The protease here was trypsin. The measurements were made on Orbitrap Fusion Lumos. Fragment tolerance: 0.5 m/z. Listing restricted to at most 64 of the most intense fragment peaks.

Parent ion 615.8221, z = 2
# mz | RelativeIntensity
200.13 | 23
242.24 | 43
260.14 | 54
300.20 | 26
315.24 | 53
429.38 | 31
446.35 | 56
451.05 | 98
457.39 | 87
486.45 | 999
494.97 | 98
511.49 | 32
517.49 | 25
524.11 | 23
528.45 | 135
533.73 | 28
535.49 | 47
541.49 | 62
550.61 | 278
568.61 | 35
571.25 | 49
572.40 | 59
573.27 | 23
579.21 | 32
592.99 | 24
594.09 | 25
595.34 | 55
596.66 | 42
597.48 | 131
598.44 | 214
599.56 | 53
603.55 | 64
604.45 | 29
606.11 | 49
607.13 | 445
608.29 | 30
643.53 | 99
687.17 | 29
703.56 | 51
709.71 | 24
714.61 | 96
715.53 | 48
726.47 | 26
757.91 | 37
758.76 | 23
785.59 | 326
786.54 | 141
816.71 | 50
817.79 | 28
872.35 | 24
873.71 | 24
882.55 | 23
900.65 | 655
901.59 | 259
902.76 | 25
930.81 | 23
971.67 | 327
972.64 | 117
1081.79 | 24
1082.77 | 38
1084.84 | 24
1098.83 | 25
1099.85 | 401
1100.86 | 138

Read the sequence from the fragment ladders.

The precursor ion (m/z 615.8221, charge 2+) has a neutral mass of 1229.630 Da.

We read the y series from the C-terminus, starting from water plus a proton (19.018):
y ion 446.35: +427.33 = residues left unassigned
y ion 517.49: +71.14 = A
y ion 703.56: +186.07 = a gap that may be W, or A + D, or E + G, or S + V (this step gives no order)
y ion 873.71: +170.15 = a gap that may be A + V, or G + L/I (this step gives no order)
From the last y ion to the intact peptide (MH+): 356.93 = residues left unassigned

b series, reading in from the N-terminus, initial value a proton (1.007):
b ion 457.39: +456.38 = residues left unassigned
b ion 528.45: +71.06 = A
b ion 643.53: +115.08 = D
b ion 714.61: +71.08 = A
b ion 785.59: +70.98 = A
b ion 900.65: +115.06 = D
b ion 971.67: +71.02 = A
b ion 1099.85: +128.18 = K/Q
From the end of the b ladder to the whole peptide (MH+, less water): 112.78 = L/I

Joining the ladders at b 457.39 and y 873.71: 99.46 = V

Result: <gap 356.93>VADAADA(K/Q)L, incomplete where a mass is shown. L stands for leucine or isoleucine, which have the same mass.

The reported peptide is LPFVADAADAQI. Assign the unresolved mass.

The gap of 356.93 is LPF, calculated 357.205.
Calculated mass 1229.629 Da; observed 1229.630 Da.

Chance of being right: 99%
Annotated peaks:
| m/z | ion |
|---|---|
| 446.35 | y4 |
| 517.49 | y5 |
| 703.56 | y7 |
| 873.71 | y9 |
| 457.39 | b4 |
| 528.45 | b5 |
| 643.53 | b6 |
| 714.61 | b7 |
| 785.59 | b8 |
| 900.65 | b9 |
| 971.67 | b10 |
| 1099.85 | b11 |
| 242.24 | y2-H2O |
| 882.55 | b9-H2O |
| 1081.79 | b11-H2O |
| 1082.77 | b11-NH3 |
| 607.13 | parent-H2O²⁺ |
| 715.53 | b7 iso1 |
| 786.54 | b8 iso1 |
| 901.59 | b9 iso1 |
| 972.64 | b10 iso1 |
| 1100.86 | b11 iso1 |